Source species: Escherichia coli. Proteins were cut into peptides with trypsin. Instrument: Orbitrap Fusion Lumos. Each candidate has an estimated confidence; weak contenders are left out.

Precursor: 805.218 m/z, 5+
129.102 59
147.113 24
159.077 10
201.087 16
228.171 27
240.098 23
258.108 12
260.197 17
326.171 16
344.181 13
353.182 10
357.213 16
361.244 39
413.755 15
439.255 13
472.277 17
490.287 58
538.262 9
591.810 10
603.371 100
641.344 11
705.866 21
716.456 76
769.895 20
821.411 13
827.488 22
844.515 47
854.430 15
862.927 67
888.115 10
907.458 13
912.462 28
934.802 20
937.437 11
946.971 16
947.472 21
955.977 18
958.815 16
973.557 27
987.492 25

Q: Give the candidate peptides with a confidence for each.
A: VKESLEQRPDVEQADVSITEAHVTGTASAEQLIETIK
Probability correct: 0.99

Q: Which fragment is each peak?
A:
* 129.102 = y1-H2O
* 147.113 = y1
* 159.077 = int(TG)
* 201.087 = int(EA)
* 228.171 = b2
* 240.098 = int(EQ-H2O)
* 258.108 = int(EQ)
* 260.197 = y2
* 326.171 = int(ITE-H2O)
* 344.181 = int(ITE)
* 357.213 = b3
* 361.244 = y3
* 413.755 = y7-H2O^2
* 472.277 = y4-H2O
* 490.287 = y4
* 591.810 = b10^2
* 603.371 = y5
* 641.344 = b11^2
* 705.866 = b12^2
* 716.456 = y6
* 769.895 = b13^2
* 821.411 = b22^3
* 827.488 = y7-NH3
* 844.515 = y7
* 854.430 = b23^3
* 862.927 = b15^2
* 888.115 = b24^3
* 912.462 = b16^2
* 946.971 = b17-H2O^2
* 947.472 = b17-H2O^2 13C
* 955.977 = b17^2
* 973.557 = y8

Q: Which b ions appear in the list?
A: b2, b3, b10, b11, b12, b13, b15, b16, b17, b22, b23 and b24.

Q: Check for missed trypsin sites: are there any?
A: Cleavage did not occur after K2; the total is 1.

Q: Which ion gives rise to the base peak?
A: The ion y5 accounts for m/z 603.371: the last 5 residues (IETIK), charge 1+.